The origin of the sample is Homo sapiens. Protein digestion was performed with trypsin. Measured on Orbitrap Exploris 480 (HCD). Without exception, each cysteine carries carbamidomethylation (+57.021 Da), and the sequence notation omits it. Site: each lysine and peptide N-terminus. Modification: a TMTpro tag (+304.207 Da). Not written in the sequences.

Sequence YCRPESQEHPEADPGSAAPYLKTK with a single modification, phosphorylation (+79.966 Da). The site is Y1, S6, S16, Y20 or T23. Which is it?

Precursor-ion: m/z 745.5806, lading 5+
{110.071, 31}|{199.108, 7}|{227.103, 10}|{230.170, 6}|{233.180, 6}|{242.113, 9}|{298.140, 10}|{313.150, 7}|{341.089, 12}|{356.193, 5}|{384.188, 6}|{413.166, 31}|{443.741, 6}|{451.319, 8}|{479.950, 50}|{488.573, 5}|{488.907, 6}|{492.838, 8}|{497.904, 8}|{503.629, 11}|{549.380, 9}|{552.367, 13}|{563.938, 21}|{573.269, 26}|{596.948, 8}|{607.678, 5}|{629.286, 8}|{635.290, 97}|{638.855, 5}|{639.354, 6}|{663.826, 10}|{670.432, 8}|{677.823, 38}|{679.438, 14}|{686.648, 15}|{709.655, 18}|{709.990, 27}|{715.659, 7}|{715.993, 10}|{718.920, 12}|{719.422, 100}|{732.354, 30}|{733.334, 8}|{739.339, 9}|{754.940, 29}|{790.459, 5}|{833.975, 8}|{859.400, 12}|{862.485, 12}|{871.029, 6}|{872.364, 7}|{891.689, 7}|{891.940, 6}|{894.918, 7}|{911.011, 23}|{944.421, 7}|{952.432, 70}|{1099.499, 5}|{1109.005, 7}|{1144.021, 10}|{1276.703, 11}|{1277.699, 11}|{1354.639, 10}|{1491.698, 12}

It sits on Y20: YCRPESQEHPEADPGSAAPY[Phospho]LKTK. For y3²⁺ at 492.838, y4²⁺ at 549.380 and y2 at 552.367, Y20 gives a match and placement on T23 gives none. The site that agrees with y6³⁺ at 479.950, y6²⁺ at 719.422 and y7²⁺ at 754.940 is Y20 and not S16. On the basis of b13³⁺ at 635.290, y6²⁺ at 719.422 and b13²⁺ at 952.432, the site that fits is Y20, not S6.

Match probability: 0.99
Assignments: {"y6²⁺": 719.422, "b13³⁺": 635.290, "b13²⁺": 952.432, "y6³⁺": 479.950, "b8²⁺": 677.823, "immonium H": 110.071, "internal-PEAD": 413.166, "y7²⁺": 754.940, "b11³⁺": 573.269, "y11²⁺": 911.011, "b15³⁺": 686.648, "y2": 552.367, "y10²⁺": 862.485, "internal-PY[Phospho]": 341.089, "b9": 1491.698, "b11²⁺": 859.400, "y7³⁺": 503.629, "internal-PEA": 298.140, "internal-PE": 227.103, "b8": 1354.639, "b18²⁺": 1144.021, "b16³⁺ M+1": 715.993, "y4²⁺": 549.380, "internal-PGS": 242.113, "b17³⁺": 739.339, "y1": 451.319, "b12³⁺": 596.948, "y9²⁺": 833.975, "b9³⁺": 497.904, "y3²⁺": 492.838, "b12²⁺": 894.918, "internal-PGSA": 313.150, "internal-PE-CO": 199.108, "b16³⁺": 715.659, "internal-PGSAA": 384.188, "y11³⁺": 607.678, "y8²⁺": 790.459, "b17-H2O²⁺": 1099.499}